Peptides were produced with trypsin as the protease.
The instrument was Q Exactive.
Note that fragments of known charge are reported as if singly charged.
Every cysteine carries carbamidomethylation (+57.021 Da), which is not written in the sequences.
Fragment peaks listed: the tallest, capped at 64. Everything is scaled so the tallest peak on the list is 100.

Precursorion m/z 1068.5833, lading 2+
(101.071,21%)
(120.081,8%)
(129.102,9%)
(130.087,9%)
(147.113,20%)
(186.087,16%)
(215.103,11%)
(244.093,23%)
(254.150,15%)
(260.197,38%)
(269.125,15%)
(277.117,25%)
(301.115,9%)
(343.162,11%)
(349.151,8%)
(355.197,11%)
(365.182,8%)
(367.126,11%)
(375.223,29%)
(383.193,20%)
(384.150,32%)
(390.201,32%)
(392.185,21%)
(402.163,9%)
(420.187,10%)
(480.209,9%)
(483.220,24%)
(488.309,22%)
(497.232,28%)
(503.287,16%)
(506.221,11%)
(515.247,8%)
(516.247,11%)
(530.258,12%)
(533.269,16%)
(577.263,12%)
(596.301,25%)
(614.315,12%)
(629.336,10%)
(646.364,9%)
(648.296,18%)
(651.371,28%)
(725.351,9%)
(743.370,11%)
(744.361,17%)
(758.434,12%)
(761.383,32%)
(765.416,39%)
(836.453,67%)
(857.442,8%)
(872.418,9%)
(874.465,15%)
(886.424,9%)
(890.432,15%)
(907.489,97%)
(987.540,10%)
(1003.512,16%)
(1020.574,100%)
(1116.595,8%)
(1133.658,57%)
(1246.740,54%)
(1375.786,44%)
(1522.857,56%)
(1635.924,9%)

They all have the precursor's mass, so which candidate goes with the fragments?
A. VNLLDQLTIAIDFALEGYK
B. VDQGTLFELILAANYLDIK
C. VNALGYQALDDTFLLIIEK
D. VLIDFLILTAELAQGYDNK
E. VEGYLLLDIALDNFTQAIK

Option B: VDQGTLFELILAANYLDIK. Number of matched b and y ions: 1 for A, 21 for B, 1 for C, 1 for D and 2 for E.

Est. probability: 0.99
Annotation: imm Q 101.071; imm F 120.081; y1-H2O+ 129.102; y1-NH3+ 130.087; y1+ 147.113; QG internal 186.087; b2+ 215.103; DQ internal 244.093; y2+ 260.197; FE internal 277.117; DQG internal 301.115; b3+ 343.162; ANY internal 349.151; y3+ 375.223; LFE internal 390.201; YLD internal 392.185; DQGT internal 402.163; AANY internal 420.187; b5-H2O+ 483.220; y4+ 488.309; LFEL internal 503.287; b6-H2O+ 596.301; b6+ 614.315; y5+ 651.371; b7-H2O+ 743.370; b7-NH3+ 744.361; b7+ 761.383; y6+ 765.416; y7+ 836.453; b8-H2O+ 872.418; b8+ 890.432; y8+ 907.489; b9+ 1003.512; y9+ 1020.574; b10+ 1116.595; y10+ 1133.658; y11+ 1246.740; y12+ 1375.786; y13+ 1522.857; y14+ 1635.924